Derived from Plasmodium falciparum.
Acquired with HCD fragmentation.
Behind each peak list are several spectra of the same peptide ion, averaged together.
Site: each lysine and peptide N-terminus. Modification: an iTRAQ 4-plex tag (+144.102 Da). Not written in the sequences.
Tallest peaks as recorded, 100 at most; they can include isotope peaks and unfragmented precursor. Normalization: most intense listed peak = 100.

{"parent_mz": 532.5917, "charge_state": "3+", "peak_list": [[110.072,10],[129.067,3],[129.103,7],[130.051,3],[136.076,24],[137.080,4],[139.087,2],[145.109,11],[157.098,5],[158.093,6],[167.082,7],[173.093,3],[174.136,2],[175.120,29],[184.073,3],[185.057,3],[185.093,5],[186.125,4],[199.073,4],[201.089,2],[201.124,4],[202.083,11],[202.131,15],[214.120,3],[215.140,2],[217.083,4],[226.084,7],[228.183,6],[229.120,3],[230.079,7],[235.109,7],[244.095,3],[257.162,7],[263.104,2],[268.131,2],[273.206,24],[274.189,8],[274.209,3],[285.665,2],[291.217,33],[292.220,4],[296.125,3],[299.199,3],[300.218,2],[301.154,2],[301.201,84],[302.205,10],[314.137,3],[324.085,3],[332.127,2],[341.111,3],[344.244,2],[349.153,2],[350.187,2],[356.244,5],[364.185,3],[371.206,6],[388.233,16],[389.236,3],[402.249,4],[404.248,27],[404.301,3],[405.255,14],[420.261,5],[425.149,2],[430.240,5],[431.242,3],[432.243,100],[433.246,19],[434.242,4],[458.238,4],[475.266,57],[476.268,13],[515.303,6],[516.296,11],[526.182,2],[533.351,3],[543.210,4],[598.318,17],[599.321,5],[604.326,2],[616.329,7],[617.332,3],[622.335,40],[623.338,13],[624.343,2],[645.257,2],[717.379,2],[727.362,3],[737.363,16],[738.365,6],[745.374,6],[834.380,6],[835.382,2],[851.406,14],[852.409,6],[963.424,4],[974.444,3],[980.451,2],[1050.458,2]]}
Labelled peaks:
175.120 y1
274.189 y2
388.233 y3
475.266 y4
622.335 y5
737.363 y6
851.406 y7
980.451 y8
202.131 b1
301.201 b2
432.243 b3
616.329 b5
745.374 b6
974.444 b8
158.093 y1-NH3
257.162 y2-NH3
371.206 y3-NH3
458.238 y4-NH3
604.326 y5-H2O
834.380 y7-NH3
963.424 y8-NH3
1050.458 y9-NH3
598.318 b5-H2O
727.362 b6-H2O
174.136 a1
273.206 a2
404.248 a3
717.379 a6
157.098 internal-PS-CO
167.082 internal-PS-H2O
184.073 internal-SN-H2O
185.093 internal-PS
186.125 internal-NV-CO
199.073 internal-SE-H2O
202.083 internal-SN
214.120 internal-NV
217.083 internal-SE
226.084 internal-EN-H2O
230.079 internal-ND
235.109 internal-FS
244.095 internal-EN
263.104 internal-DF
296.125 internal-PSE-H2O
301.154 internal-SNV
314.137 internal-PSE
349.153 internal-FSN
543.210 internal-PSEND
145.109 intact tag
274.209 a2 M+1
302.205 b2 M+1
389.236 y3 M+1
405.255 a3 M+1
433.246 b3 M+1
434.242 b3 M+2
476.268 y4 M+1
599.321 b5-H2O M+1
617.332 b5 M+1
623.338 y5 M+1
624.343 y5 M+2
738.365 y6 M+1
835.382 y7-NH3 M+1
852.409 y7 M+1
Proposed peptides:
1. GVMPSENDFSNVR, 0.99
Modified residues: only the fixed ones
Formula: C64[13C]3H106N19[15N]O23S
Calculated mass: 1594.7531 Da
Intensity explained: 79%
Cleavages seen: 11 of 12